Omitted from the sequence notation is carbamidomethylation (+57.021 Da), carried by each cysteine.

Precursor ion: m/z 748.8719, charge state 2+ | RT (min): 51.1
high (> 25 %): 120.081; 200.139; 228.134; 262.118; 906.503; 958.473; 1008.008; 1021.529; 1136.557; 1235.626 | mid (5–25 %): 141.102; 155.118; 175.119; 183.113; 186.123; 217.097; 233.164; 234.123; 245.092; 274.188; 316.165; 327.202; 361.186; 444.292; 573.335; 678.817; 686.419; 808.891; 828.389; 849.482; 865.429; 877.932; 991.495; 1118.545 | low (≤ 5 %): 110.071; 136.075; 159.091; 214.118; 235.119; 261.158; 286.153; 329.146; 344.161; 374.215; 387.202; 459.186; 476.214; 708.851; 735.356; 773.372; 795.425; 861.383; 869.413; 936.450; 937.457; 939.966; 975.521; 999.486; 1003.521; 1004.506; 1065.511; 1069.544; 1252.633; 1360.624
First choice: FNVDN[+0.9840]GYLEGLVR
Assignment confidence: confident, 99%
Modified residues: deamidation on N5; Formula: C67H101N17O22; Calculated monoisotopic mass: 1495.7307 Da; Precursor error: -1.0 ppm; Explained intensity: 56%; Bonds covered: 10 of 12; Species: Homo sapiens; Neutral mass: 1495.729 Da; Residues the ladder does not order: F1-N2, G10-L11
Identified fragments: 120.08 (immonium F), 136.08 (immonium Y), 175.12 (y1+), 186.12 (NV-CO internal), 214.12 (NV internal), 234.12 (a2+), 245.09 (b2-NH3+), 262.12 (b2+), 274.19 (y2+), 329.15 (NVD internal), 344.16 (b3-NH3+), 361.19 (b3+), 444.29 (y4+), 459.19 (b4-NH3+), 476.21 (b4+), 573.34 (y5+), 686.42 (y6+), 849.48 (y7+), 906.50 (y8+), 1003.52 (y9-H2O+), 1004.51 (y9-NH3+), 1021.53 (y9+), 1118.55 (y10-H2O+), 1136.56 (y10+), 1235.63 (y11+)

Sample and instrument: Organism of origin: Homo sapiens. Fragmentation type: HCD.